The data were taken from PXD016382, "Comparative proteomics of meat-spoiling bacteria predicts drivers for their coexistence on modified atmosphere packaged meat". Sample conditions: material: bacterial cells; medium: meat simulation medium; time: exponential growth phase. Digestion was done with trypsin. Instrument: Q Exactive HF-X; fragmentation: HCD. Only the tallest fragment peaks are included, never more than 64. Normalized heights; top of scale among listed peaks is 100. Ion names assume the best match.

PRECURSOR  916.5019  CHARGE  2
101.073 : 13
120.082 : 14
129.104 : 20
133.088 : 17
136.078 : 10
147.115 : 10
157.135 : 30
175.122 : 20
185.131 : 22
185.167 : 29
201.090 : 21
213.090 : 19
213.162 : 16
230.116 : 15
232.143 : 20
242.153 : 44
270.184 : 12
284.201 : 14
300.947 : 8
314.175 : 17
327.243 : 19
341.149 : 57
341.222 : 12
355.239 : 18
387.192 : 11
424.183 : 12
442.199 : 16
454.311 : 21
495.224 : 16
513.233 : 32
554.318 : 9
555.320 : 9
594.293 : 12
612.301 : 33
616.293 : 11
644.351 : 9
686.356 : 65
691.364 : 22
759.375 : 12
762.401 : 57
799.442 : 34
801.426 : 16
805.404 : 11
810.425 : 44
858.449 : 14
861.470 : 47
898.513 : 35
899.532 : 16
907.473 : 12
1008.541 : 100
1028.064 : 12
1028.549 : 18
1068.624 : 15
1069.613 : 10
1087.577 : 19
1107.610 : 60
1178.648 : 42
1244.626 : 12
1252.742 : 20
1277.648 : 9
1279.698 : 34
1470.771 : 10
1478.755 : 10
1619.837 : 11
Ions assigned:
- y1, 175.12
- y6, 691.36
- y7, 762.40
- y8, 861.47
- y9, 1008.54
- y10, 1107.61
- y11, 1178.65
- y12, 1279.70
- y15, 1619.84
- y15++, 810.43
- b2, 213.16
- y16-NH3++, 858.45
- a2, 185.17
- int PDQ, 341.15
- int PDQT, 442.20
- int PDQTA, 513.23
- int PDQTAV, 612.30
- Imm-Q, 101.07
- Imm-F, 120.08
Suggested sequence: VLPDQTAVFVANSMAIR (confident, 99%)
PTMs: none
Molecular formula: C81H134N22O24S
Theoretical neutral mass: 1830.9662 Da
Precursor mass error: +12.6 ppm
Intensity explained: 46%
Bonds covered: 9 of 16
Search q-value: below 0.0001
Observed mass: 1830.989 Da
Order not fixed by the main ion series: V1-L2, P3-Q5, N12-I16